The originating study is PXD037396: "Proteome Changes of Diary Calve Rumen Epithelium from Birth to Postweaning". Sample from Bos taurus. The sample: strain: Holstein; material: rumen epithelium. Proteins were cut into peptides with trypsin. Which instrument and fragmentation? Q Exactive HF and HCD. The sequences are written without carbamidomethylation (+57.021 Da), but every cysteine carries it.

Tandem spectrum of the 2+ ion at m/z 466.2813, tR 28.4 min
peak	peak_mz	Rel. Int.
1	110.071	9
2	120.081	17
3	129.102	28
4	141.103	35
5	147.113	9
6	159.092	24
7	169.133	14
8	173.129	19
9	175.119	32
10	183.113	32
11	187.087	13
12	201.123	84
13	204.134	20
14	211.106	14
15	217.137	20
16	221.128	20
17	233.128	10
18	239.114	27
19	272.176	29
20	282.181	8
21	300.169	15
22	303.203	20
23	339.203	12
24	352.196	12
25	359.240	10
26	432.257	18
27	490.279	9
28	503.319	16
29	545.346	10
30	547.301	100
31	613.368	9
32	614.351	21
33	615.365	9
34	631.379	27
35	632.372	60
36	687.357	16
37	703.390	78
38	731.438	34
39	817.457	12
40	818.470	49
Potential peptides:
1. ISVSIVGTR (prob. 0.99)
Mods: none; Observed mass: 930.548 Da; Order not fixed by the main ion series: V6-T8
Annotated peaks: y_1 175.119 | y_4 432.257 | y_5 545.346 | y_6 632.372 | y_7 731.438 | y_8 818.470 | b_2 201.123 | b_2-H2O 183.113 | b_3-H2O 282.181 | a_2 173.129
Probably mixed in: EVGVGMALR [z=2] - y_3 359.240 | y_4 490.279 | y_5 547.301 | y_7 703.390